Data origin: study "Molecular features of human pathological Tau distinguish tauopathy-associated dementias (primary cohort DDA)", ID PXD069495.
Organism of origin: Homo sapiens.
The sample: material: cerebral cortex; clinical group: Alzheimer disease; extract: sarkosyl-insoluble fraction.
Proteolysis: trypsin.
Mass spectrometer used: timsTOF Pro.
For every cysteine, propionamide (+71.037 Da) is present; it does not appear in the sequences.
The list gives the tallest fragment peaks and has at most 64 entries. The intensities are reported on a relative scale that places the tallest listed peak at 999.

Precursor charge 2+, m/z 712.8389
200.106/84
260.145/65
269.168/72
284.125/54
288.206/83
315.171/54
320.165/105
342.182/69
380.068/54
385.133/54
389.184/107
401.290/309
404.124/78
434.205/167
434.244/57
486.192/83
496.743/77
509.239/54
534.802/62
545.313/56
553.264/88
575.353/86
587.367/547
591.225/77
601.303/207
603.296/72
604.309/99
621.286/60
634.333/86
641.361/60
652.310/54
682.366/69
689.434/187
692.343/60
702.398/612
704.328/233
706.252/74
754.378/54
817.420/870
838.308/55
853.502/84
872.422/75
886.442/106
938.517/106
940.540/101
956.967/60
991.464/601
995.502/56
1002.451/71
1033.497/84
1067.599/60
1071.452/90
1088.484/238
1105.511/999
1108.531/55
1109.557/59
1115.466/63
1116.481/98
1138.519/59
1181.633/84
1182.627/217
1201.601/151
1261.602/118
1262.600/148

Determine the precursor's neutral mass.
Take the m/z, subtract 1.00728, multiply what remains by 2, and you get 1423.663 Da.

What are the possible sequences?
YGVNCDDWLLR
Reliability: almost certain

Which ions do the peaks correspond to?
288.206	y2
401.290	y3
587.367	y4
702.398	y5
817.420	y6
991.464	y7
1105.511	y8
553.264	y8(2+)
1261.602	y10
320.165	b3
434.205	b4
838.308	b7
1088.484	y8-NH3
591.225	b5-NH3
706.252	b6-NH3
704.328	p-NH3(2+)
404.124	internal NCD
1262.600	y10 M+1

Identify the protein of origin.
Synaptojanin-1 (SYNJ1, O43426), residues 171 to 181.

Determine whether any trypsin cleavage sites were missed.
Zero.

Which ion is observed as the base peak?
That peak, m/z 1105.511, is y8: the last 8 residues (NCDDWLLR), charge 1+.